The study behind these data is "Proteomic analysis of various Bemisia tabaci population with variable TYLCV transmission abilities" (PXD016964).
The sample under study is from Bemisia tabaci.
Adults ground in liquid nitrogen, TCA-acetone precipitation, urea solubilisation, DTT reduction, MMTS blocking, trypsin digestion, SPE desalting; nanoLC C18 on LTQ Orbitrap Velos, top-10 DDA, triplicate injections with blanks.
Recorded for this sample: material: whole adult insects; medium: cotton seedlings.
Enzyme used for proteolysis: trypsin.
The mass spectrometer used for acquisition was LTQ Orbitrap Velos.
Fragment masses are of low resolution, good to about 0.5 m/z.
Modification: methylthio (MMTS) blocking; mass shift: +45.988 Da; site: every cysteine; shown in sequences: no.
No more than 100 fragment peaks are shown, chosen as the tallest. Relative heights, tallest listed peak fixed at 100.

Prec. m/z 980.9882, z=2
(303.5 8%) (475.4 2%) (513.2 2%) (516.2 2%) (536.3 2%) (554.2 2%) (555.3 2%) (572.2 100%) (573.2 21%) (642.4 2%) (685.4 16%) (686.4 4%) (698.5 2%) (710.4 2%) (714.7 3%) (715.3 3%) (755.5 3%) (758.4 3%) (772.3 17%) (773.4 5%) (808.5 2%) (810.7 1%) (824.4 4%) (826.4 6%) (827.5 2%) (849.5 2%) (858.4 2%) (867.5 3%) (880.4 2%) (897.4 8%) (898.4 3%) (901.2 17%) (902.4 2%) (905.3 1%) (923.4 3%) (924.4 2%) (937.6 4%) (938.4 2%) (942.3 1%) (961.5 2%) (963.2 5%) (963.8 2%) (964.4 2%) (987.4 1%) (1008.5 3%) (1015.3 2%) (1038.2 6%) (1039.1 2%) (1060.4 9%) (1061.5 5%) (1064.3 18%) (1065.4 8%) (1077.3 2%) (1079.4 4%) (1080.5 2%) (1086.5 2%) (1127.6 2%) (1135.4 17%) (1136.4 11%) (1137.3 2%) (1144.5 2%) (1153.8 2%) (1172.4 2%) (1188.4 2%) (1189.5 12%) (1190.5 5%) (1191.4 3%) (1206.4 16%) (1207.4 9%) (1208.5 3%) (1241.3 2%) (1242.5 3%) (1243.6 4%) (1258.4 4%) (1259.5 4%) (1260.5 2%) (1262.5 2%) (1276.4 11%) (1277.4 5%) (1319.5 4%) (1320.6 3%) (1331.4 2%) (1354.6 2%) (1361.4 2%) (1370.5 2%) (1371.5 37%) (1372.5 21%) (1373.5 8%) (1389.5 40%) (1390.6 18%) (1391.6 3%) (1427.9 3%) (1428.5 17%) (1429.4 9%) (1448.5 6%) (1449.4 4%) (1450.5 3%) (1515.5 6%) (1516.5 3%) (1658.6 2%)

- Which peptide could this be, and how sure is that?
  VQEGVEIAAYESIPGDQR, very strong, 99%

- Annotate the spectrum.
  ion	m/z
y5	572.2
y6	685.4
y7	772.3
y8	901.2
y9	1064.3
y10	1135.4
y11	1206.4
y12	1319.5
y13	1448.5
y16^2	867.5
b8	826.4
b9	897.4
b10	1060.4
b11	1189.5
b12	1276.4
b13	1389.5
b16	1658.6
y5-NH3	555.3
y11-H2O	1188.4
b12-H2O	1258.4
b12-NH3	1259.5
b13-H2O	1371.5
y5 M+1	573.2
y6 M+1	686.4
y7 M+1	773.4
b8 M+1	827.5
b9 M+1	898.4
y8 M+1	902.4
b10 M+1	1061.5
y9 M+1	1065.4
y10 M+1	1136.4
b11 M+1	1190.5
y11 M+1	1207.4
b12-NH3 M+1	1260.5
b12 M+1	1277.4
y12 M+1	1320.6
b13-H2O M+1	1372.5
b13 M+1	1390.6
y13 M+1	1449.4

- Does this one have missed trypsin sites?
  It has none.